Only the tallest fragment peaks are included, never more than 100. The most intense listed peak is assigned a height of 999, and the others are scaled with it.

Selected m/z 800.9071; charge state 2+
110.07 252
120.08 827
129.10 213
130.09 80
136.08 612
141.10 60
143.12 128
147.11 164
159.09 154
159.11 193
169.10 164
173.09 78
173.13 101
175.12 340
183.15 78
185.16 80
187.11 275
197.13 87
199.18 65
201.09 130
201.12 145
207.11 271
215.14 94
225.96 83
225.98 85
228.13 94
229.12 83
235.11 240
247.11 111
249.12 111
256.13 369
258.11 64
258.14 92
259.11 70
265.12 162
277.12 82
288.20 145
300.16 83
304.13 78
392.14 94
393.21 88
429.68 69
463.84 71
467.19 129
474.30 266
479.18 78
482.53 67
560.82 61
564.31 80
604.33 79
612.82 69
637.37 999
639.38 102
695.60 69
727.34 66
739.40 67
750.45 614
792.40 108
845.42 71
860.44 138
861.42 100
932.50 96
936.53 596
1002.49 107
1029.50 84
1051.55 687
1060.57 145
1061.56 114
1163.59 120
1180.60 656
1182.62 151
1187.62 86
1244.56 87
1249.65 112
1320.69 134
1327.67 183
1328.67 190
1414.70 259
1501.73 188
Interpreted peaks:
- 175.12: y1 +R
- 288.20: y2 +I
- 474.30: y4 +SV
- 637.37: y5 +Y
- 750.45: y6 +I
- 936.53: y7 +W
- 1051.55: y8 +D
- 1180.60: y9 +E
- 1327.67: y10 +F
- 1414.70: y11 +S
- 1501.73: y12 +S
- 187.11: b2 +VS
- 169.10: b2-18
- 256.13: b3-18
- 159.11: a2
- 792.40: precursor-17^2
- 207.11: internal SF-28
- 235.11: internal SF
- 249.12: internal FE-28
- 277.12: internal FE
- 392.14: internal FED
- 120.08: immonium F
- 136.08: immonium Y
- 159.09: immonium W
- 1328.67: y10 13C
ID: VSSFEDWIYSVIR
Confidence: 99%
Formula: C75H109N17O22; Error: +4.0 ppm; Explained intensity: 61%; Backbone bonds with an ion: 11 of 12; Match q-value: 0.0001

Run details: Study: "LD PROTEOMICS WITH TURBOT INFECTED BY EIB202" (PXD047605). Origin (species): Scophthalmus maximus. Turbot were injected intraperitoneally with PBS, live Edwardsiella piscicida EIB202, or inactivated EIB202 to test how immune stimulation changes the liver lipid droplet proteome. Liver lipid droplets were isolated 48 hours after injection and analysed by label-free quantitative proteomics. Experimental condition: material: liver lipid droplets; time: 48 hours post-injection; treatment: PBS injection (control). Cleavage enzyme: trypsin. MS2 spectra: HCD, acquired on Q Exactive HF.